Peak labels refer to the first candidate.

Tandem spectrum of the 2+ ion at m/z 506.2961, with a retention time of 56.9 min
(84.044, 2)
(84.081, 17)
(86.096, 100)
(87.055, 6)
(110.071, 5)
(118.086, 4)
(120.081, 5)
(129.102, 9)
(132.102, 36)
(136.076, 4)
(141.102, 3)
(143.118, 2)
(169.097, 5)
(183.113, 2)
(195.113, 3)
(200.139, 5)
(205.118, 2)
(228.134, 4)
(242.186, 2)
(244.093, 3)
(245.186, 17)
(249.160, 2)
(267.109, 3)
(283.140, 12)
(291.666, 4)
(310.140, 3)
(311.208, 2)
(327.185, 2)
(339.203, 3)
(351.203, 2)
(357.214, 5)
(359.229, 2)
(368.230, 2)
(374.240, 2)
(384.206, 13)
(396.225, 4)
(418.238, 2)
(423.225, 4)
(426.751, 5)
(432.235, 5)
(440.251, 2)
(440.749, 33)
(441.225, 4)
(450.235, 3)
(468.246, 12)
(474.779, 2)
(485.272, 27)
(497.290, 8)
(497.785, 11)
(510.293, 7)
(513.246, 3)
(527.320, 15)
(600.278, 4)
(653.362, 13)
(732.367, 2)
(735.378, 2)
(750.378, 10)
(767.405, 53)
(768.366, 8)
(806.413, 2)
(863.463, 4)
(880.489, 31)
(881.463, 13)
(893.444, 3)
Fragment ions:
y1	132.10
y2	245.19
y3	359.23
y5	527.32
b2	242.19
b3	357.21
b4	485.27
b5++	291.67
b6	653.36
b6++	327.19
b7	767.41
b7++	384.21
b8	880.49
b8++	440.75
y5-NH3	510.29
b3-H2O	339.20
b4-NH3	468.25
b7-NH3	750.38
b8-NH3	863.46
b8-NH3++	432.24
p-H2O++	497.29
p-NH3++	497.79
PA-CO internal	141.10
PA internal	169.10
NL-CO internal	200.14
NL internal	228.13
DQ internal	244.09
PAN internal	283.14
PANL internal	396.23
imm Q-NH3	84.04
imm K-NH3	84.08
imm L/I	86.10
imm N	87.06
Likeliest peptide: KLDQPANLL
Probability correct: 99%
Alternative assignments: nothing close
Chemical formula: C45H78N12O14
Intensity explained: 81%
Bonds covered: 7 of 8
From protein: Eukaryotic translation initiation factor 4 gamma 3 (EIF4G3, O43432)
Species: Homo sapiens
Residues whose order the peaks leave open: K1-L2

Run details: The specimen is from Homo sapiens. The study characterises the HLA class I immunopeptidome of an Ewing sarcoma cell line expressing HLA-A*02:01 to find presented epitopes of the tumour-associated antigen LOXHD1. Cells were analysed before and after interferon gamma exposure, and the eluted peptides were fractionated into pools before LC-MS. Keep in mind that nobody digested this sample with a protease before measuring it. The measurements used Orbitrap Fusion as the mass spectrometer and HCD for fragmentation.